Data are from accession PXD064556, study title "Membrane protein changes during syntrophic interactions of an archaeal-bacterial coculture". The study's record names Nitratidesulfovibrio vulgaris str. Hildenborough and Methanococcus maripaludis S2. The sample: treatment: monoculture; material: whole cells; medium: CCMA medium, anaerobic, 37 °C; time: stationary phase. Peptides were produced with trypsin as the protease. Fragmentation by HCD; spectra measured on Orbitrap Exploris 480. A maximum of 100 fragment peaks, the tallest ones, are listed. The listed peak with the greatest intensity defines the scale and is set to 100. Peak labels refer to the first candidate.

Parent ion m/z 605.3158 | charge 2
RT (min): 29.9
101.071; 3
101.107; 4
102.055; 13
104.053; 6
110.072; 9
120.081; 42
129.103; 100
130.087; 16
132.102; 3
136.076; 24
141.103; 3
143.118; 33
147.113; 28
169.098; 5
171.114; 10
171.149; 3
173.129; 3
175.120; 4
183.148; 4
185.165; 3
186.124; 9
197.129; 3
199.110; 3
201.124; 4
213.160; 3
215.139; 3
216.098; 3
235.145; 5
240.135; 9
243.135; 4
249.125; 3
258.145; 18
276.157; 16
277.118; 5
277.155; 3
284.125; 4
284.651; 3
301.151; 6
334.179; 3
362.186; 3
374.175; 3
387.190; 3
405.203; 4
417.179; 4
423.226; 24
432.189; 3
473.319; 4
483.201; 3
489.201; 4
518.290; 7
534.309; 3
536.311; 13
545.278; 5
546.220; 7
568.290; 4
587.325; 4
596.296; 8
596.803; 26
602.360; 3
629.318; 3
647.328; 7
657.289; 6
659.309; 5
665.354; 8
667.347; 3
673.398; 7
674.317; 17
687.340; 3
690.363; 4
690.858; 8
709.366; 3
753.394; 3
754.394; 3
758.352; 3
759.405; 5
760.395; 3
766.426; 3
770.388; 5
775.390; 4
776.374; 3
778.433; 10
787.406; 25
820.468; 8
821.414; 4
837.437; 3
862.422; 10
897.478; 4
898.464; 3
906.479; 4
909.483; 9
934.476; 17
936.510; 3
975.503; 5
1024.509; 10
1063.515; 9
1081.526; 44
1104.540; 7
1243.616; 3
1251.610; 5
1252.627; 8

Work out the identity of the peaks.
147.113 → y(1) +K
276.157 → y(2) +E
423.226 → y(3) +F
536.311 → y(4) +I
665.354 → y(5) +E
778.433 → y(6) +L
909.483 → y(7) +M
1024.509 → y(8) +D
1081.526 → y(9) +G
186.124 → b(2) +KG
301.151 → b(3) +D
432.189 → b(4) +M
545.278 → b(5) +L
674.317 → b(6) +E
787.406 → b(7) +I
934.476 → b(8) +F
1063.515 → b(9) +E
129.103 → y(1)-H2O
130.087 → y(1)-NH3
258.145 → y(2)-H2O
169.098 → b(2)-NH3
284.125 → b(3)-NH3
657.289 → b(6)-NH3
770.388 → b(7)-NH3
101.107 → a(1)
759.405 → a(7)
906.479 → a(8)
596.803 → precursor-NH3²⁺
215.139 → int(LE-CO)
243.135 → int(LE)
249.125 → int(FE-CO)
277.118 → int(FE)
374.175 → int(MLE)
417.179 → int(GDML)
489.201 → int(DMLE)
102.055 → imm(E)
104.053 → imm(M)
120.081 → imm(F)

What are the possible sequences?
KGDMLEIFEK
How sure: confident, 99%
Probable co-eluting peptide: AVYVKFEISQELEEK, charge 3, m/z 604.65; its peaks: b(2) 171.114, b(3) 334.179, y(3) 405.203, y(5) 647.328, y(6) 775.390, y(7) 862.422, y(8) 975.503, y(9) 1104.540, y(10) 1251.610